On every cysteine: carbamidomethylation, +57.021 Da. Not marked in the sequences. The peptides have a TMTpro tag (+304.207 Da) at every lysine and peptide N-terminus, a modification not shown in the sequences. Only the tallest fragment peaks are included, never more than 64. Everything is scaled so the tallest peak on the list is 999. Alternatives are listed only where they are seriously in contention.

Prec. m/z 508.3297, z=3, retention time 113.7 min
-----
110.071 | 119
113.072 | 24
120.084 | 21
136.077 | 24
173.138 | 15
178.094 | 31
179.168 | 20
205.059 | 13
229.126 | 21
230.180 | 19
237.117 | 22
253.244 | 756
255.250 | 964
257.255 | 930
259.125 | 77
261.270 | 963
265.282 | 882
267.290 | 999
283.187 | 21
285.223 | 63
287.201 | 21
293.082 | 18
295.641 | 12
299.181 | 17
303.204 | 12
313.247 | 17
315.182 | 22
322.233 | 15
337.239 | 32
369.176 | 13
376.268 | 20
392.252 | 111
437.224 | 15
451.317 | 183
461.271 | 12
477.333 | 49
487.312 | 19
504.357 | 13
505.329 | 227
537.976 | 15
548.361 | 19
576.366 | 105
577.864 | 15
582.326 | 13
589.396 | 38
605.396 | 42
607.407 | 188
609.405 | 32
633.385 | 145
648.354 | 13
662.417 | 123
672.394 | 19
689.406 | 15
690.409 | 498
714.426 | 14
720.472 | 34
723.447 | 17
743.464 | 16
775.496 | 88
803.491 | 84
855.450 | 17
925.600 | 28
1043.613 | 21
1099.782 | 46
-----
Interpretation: SLAGGIIGVK
Certainty: 0.99
PTMs: only the fixed ones
Calculated monoisotopic mass: 1521.9740 Da
Error: -4.4 ppm
Intensity explained: 21%
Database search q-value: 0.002
Termini: one end was not made by the enzyme
Peak assignments:
451.317  y1
477.333  a2
505.329  b2
576.366  b3
589.396  y3-H2O
605.396  a4
607.407  y3
633.385  b4
662.417  a5
672.394  b5-H2O
690.409  b5
775.496  a6
803.491  b6

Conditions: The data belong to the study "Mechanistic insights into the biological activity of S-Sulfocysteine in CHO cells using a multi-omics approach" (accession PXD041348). The sample under study is from Cricetulus griseus. Sample conditions: run type: fraction series; strain: CHO-K1 GS; material: cells; extract: tryptic peptides, high pH reversed-phase fraction; fraction: fraction 4. Enzymatic digestion was performed using trypsin. Measurements were performed with timsTOF Pro as the instrument.